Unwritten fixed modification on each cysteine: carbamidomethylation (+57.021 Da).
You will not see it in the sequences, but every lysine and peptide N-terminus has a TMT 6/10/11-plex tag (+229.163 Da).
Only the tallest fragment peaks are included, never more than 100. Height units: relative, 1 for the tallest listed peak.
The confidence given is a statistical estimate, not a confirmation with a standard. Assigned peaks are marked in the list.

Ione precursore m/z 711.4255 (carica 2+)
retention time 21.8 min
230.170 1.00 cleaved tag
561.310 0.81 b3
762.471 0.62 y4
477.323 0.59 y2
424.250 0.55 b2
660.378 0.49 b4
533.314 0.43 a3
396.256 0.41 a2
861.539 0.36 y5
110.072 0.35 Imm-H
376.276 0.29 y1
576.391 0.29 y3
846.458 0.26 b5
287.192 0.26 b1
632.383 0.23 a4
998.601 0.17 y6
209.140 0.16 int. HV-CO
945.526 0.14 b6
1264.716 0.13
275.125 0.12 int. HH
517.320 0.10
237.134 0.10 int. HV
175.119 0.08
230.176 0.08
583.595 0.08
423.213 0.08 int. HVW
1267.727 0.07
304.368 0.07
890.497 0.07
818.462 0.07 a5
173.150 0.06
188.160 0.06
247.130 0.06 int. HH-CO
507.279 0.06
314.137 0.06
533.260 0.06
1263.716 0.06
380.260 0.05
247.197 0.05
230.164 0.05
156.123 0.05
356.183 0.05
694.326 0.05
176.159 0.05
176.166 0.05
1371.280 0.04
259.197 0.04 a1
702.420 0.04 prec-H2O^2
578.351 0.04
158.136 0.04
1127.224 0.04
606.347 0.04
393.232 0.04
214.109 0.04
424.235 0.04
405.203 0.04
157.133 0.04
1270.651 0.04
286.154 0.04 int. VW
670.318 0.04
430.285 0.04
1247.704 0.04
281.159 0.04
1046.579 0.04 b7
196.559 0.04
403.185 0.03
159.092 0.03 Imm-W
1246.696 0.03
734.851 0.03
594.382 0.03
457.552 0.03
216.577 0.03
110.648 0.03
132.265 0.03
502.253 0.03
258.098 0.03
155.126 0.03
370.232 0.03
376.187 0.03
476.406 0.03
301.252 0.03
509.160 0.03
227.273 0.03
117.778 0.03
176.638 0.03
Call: GHHVWVTK, 0.99
Modified residues: only the fixed ones; Cleavages seen: 7 of 7; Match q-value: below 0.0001; Precursor neutral mass: 1420.836 Da

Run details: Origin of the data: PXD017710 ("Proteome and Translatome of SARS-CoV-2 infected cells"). The sample was sourced from Homo sapiens. Recorded for this sample: run type: fraction series; material: cells; fraction: 7. enzyme=trypsin. Instrument: Q Exactive HF; fragmentation: HCD.